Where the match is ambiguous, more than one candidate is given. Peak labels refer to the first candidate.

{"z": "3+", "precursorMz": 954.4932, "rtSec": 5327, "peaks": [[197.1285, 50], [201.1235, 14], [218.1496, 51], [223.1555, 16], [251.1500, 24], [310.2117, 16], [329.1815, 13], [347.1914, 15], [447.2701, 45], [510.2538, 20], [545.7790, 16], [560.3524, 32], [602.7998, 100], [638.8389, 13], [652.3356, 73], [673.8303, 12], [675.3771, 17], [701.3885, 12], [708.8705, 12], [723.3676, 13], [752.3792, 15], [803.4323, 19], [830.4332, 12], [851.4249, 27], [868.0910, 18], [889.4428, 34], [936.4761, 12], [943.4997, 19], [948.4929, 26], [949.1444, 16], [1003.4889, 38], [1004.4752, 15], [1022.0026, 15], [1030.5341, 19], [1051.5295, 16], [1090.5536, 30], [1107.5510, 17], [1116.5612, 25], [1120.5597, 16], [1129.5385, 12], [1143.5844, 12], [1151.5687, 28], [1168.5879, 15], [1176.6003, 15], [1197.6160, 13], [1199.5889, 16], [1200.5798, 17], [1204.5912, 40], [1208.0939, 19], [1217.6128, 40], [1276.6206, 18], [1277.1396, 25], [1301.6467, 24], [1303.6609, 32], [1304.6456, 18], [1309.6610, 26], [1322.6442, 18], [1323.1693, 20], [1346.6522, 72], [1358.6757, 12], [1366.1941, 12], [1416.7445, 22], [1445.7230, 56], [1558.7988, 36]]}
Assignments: [(218.1496, "y_2+"), (347.1914, "y_3+"), (510.2538, "y_4+"), (752.3792, "y_6+"), (889.4428, "y_7+"), (1003.4889, "y_8+"), (1116.5612, "y_9+"), (1217.6128, "y_10+"), (1346.6522, "y_11+"), (673.8303, "y_11++"), (1445.7230, "y_12+"), (723.3676, "y_12++"), (1558.7988, "y_13+"), (1151.5687, "y_20++"), (1208.0939, "y_21++"), (1276.6206, "y_22++"), (851.4249, "y_22+++"), (197.1285, "b_2+"), (310.2117, "b_3+"), (447.2701, "b_4+"), (560.3524, "b_5+"), (675.3771, "b_6+"), (803.4323, "b_7+"), (1090.5536, "b_10+"), (545.7790, "b_10++"), (1204.5912, "b_11+"), (602.7998, "b_11++"), (1303.6609, "b_12+"), (652.3356, "b_12++"), (1416.7445, "b_13+"), (708.8705, "b_13++"), (1176.6003, "b_21++"), (1322.6442, "b_23++"), (201.1235, "y_2-NH3+"), (329.1815, "y_3-H2O+"), (1199.5889, "y_10-H2O+"), (1200.5798, "y_10-NH3+"), (943.4997, "b_9-H2O+"), (948.4929, "prec-H2O+++"), (223.1555, "int. IH-CO"), (251.1500, "int. IH")]
Best hit: PVIHIDQTGENVLVETLNHELYEAK (0.90)
Modifications: none; Calculated mass: 2860.4607 Da; Matched intensity: 76%; Bond coverage: 19 of 24; Neutral mass: 2860.458 Da; Order taken from the database: P1-V2, T8-E10, E20-L21, A24-K25

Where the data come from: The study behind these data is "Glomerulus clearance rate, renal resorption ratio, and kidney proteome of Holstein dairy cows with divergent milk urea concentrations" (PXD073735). The sample originates from Bos taurus. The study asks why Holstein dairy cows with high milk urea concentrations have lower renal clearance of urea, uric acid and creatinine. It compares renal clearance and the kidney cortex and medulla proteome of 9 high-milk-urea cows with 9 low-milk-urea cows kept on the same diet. Conditions of this sample: strain: German Holstein; material: kidney cortex and medulla; medium: total mixed ration, 15% crude protein. Protein digestion was performed with trypsin. Source instrument: Q Exactive HF.